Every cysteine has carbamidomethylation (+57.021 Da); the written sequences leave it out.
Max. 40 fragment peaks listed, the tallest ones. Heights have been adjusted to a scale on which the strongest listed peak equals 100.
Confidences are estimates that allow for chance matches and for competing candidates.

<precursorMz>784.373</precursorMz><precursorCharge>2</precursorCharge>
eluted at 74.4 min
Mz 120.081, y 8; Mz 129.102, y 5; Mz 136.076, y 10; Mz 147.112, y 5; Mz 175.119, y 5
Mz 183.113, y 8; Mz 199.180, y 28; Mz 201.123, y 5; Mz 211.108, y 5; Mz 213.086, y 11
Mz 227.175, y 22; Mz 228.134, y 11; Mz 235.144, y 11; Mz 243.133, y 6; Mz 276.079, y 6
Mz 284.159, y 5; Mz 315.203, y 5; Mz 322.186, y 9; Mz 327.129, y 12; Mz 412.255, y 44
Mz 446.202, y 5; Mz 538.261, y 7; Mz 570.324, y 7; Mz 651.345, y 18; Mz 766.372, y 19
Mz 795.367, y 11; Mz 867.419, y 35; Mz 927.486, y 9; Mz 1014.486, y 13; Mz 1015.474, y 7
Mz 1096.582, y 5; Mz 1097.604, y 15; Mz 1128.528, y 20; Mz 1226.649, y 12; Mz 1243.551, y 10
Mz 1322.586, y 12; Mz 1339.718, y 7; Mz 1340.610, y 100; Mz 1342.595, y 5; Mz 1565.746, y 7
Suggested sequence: INPDNFTDLSEFR
Posterior probability: 99%
Mods: none
Molecular formula: C69H102N18O24
Calculated monoisotopic mass: 1566.7314 Da
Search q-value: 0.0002
From protein: AT05261p (CG31652, Q58CJ1)
Precursor neutral mass: 1566.731 Da
Order not fixed by the main ion series: I1-N2, S10-E11
What each peak is: 1340.610 [y11]; 867.419 [y7]; 1128.528 [y9]; 766.372 [y6]; 651.345 [y5]; 1014.486 [y8]; 1322.586 [y11-H2O]; 327.129 [NPD internal]; 228.134 [b2]; 213.086 [PD internal]; 1243.551 [y10]; 322.186 [y2]; 183.113 [LS-H2O internal]; 120.081 [Imm-F]; 538.261 [y4]; 201.123 [LS internal]; 211.108 [b2-NH3]; 175.119 [y1]

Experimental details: Sample source (organism): Drosophila melanogaster. Recorded for this sample: strain: w1118; material: sperm from seminal vesicles; time: 7 days old; medium: cornmeal medium. The protein sample was treated with trypsin for digestion. Source instrument: Q Exactive.